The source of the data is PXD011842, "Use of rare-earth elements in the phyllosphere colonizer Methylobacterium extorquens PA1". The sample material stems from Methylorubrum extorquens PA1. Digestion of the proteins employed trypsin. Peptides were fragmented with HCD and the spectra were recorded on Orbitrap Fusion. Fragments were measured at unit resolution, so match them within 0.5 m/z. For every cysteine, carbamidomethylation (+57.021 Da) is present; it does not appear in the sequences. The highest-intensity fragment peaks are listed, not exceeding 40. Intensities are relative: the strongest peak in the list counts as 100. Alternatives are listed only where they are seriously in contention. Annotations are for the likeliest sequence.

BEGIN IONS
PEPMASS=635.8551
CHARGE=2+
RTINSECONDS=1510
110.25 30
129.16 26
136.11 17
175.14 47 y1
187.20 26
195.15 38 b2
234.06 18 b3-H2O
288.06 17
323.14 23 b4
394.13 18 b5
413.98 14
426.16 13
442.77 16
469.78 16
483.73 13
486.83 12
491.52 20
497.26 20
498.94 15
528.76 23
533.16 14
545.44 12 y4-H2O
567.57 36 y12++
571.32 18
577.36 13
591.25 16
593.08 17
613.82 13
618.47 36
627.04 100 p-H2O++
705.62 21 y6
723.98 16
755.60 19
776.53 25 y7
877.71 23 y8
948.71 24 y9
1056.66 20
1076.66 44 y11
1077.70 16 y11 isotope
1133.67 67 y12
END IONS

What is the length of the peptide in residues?
Number of residues: 13.

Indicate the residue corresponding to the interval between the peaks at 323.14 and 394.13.
Subtraction gives 70.99, which matches the residue mass of alanine (A) (71.04).

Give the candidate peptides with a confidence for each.
HGGAATAAAFLKR, secure

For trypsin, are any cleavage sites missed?
No cut occurred after K12, so the count is 1.

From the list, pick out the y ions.
y1, y6, y7, y8, y9, y11 and y12.

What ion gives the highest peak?
The signal at m/z 627.04 is annotated p-H2O++: the whole peptide after loss of water.

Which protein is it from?
Probable cytosol aminopeptidase (pepA, A9VXD6), residues 438 to 450.